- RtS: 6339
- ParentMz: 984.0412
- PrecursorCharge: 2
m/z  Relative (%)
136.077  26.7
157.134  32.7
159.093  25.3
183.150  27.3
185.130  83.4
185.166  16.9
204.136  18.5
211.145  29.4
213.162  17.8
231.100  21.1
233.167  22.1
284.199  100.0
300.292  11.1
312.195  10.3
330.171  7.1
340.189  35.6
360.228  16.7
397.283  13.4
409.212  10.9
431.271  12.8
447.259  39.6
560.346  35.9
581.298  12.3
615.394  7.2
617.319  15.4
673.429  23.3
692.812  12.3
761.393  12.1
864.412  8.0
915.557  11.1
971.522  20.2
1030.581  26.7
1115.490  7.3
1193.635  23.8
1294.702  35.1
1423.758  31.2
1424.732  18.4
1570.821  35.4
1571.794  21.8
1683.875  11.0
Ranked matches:
- AIVLFETYDEIILSGVGK (confidence 99%)
Modifications: none
Chemical formula: C92H147N19O28
Calculated monoisotopic mass: 1966.0663 Da
Precursor mass error: +0.8 ppm
Explained intensity: 65%
Bonds covered: 13 of 17
Protein: DNA/RNA-binding protein ALBA2 (ALBA2, Q8IDN4)
Protein positions: 30-47
Protein's organism: Plasmodium falciparum
Precursor neutral mass: 1966.068 Da
Order taken from the database: A1-I2, E10-I11, G15-V16, G17-K18
Identified fragments: 284.199: b3, 185.130: b2, 447.259: y5, 560.346: y6, 1570.821: y14, 1294.702: y12, 157.134: a2, 1423.758: y13, 1030.581: y10, 136.077: Imm-Y, 1193.635: y11, 673.429: y7, 231.100: internal ET, 204.136: y2, 213.162: internal IV, 185.166: internal IV-CO, 360.228: y4, 397.283: b4, 915.557: y9, 1683.875: y15

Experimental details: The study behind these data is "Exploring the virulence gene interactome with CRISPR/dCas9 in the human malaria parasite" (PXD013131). Sampled organism(s): Plasmodium falciparum 3D7. Sample conditions: strain: 3D7. Protease used: trypsin. The mass spectrometer used was Q Exactive HF-X, with HCD as the fragmentation method.